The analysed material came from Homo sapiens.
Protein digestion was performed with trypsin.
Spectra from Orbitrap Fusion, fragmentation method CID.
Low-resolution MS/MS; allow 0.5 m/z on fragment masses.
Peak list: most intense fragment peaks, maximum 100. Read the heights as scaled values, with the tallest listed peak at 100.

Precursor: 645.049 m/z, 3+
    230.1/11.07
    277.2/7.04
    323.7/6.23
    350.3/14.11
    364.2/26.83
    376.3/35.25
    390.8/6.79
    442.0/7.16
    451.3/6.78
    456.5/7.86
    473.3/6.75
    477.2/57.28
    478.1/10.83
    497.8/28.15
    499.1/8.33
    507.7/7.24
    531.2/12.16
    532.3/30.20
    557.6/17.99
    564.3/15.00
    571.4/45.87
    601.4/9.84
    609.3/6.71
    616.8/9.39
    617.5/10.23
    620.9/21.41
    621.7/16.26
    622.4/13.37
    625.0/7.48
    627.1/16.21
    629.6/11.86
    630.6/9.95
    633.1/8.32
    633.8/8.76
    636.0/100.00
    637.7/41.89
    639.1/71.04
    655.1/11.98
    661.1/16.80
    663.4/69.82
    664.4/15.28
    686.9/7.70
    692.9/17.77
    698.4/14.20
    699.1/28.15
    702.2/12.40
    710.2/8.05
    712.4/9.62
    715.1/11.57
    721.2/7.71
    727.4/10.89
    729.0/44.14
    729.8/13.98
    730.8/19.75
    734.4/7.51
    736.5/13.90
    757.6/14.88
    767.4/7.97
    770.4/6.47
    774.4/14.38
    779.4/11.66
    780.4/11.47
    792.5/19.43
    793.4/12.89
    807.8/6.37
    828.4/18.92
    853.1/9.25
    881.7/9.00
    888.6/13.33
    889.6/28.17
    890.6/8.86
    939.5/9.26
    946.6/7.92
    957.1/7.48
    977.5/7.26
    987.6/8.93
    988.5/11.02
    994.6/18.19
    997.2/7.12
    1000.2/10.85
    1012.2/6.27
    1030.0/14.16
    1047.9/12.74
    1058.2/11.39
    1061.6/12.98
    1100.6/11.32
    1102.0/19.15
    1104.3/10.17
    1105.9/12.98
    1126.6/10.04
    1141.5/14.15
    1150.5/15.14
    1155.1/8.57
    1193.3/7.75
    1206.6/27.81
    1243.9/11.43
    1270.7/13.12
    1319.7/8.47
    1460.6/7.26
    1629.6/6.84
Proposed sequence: (+229.16)-IRVEPGLFEWTK(+229.16)
Conf.: probable, 90%
Next best: (+229.16)-IRVEPGIFEWTK(+229.16), unlikely, 5%
I/L variants: identical fragment masses.
Theoretical neutral mass: 1932.1239 Da; Cleavages seen: 7 of 11; Precursor neutral mass: 1932.125 Da
Matched peaks (top candidate): 364.2 is b4(2+); 376.3 is y1; 477.2 is y2; 478.1 is y2+i; 497.8 is b7(2+); 531.2 is y11(3+); 571.4 is b8(2+); 636.0 is b9(2+); 639.1 is precursor-18(3+); 663.4 is y3; 664.4 is y3+i; 727.4 is b4; 729.0 is b10(2+); 770.4 is b11-18(2+); 779.4 is b11(2+); 792.5 is y4; 793.4 is y4+i; 939.5 is y5; 977.5 is b7-17; 994.6 is b7; 1206.6 is y8; 1270.7 is b9